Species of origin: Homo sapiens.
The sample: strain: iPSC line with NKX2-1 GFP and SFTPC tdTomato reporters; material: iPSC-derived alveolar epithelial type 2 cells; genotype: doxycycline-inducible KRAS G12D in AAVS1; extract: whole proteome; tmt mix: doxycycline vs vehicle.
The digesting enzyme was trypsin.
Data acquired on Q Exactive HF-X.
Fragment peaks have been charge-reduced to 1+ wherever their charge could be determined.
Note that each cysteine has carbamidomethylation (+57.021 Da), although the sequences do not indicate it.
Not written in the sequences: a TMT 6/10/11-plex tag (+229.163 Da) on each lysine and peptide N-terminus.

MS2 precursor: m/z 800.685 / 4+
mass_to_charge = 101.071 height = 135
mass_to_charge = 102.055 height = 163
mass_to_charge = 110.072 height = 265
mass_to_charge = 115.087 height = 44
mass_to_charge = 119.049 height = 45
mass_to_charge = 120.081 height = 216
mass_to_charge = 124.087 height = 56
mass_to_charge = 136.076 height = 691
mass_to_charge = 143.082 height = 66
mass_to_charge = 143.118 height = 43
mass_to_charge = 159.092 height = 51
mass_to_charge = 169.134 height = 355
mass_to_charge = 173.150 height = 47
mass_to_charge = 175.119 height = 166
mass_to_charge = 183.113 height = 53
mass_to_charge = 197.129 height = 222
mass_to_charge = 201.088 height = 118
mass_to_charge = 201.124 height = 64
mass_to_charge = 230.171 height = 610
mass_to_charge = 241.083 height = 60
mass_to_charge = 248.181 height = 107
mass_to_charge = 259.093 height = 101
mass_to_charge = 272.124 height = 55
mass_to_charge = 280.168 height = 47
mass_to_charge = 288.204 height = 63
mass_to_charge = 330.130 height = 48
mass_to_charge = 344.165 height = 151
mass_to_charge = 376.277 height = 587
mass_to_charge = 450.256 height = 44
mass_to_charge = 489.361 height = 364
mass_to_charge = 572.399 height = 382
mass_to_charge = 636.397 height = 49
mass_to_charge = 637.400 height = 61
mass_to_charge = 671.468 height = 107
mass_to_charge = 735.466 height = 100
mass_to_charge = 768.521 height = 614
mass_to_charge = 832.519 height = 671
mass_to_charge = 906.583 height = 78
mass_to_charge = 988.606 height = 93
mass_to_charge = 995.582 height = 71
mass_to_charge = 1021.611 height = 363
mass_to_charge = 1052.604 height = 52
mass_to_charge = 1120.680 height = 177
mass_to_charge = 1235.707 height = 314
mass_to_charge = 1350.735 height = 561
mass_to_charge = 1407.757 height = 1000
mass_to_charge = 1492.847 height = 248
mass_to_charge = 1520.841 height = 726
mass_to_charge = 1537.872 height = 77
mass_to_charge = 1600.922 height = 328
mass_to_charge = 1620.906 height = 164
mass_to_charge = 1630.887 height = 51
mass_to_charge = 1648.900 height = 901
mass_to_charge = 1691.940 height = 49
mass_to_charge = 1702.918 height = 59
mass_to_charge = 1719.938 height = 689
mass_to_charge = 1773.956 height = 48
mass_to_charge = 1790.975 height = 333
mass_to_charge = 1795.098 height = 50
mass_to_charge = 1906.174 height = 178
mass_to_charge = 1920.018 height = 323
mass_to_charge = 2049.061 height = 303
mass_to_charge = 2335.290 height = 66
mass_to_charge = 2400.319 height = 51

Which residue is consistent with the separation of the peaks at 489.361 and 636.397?
The match is methionine (M) with oxidation: gap 147.036, residue mass 147.035.

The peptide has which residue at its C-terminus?
Lysine [K].

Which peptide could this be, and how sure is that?
GYVKDVDDGLQAAEEVGYPVM(ox)IK
Est. probability: 99%

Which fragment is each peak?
[(101.071, "immonium Q"), (102.055, "immonium E"), (115.087, "AA-CO internal"), (136.076, "immonium Y"), (143.082, "AA internal"), (169.134, "PV-CO internal"), (197.129, "PV internal"), (201.088, "AE internal"), (230.171, "tag ion"), (241.083, "EE-H2O internal"), (259.093, "EE internal"), (272.124, "AAE internal"), (330.130, "DVD internal"), (344.165, "PVM(ox) internal"), (376.277, "y_1"), (450.256, "b_2"), (489.361, "y_2"), (572.399, "y_3-CH4SO"), (636.397, "y_3"), (671.468, "y_4-CH4SO"), (735.466, "y_4"), (768.521, "y_5-CH4SO"), (832.519, "y_5"), (906.583, "b_4"), (988.606, "y_7-CH4SO"), (995.582, "y_6"), (1021.611, "b_5"), (1052.604, "y_7"), (1120.680, "b_6"), (1235.707, "b_7"), (1350.735, "b_8"), (1407.757, "b_9"), (1492.847, "a_10"), (1520.841, "b_10"), (1620.906, "a_11"), (1630.887, "b_11-H2O"), (1648.900, "b_11"), (1691.940, "a_12"), (1702.918, "b_12-NH3"), (1719.938, "b_12"), (1773.956, "b_13-NH3"), (1790.975, "b_13"), (1920.018, "b_14"), (2049.061, "b_15")]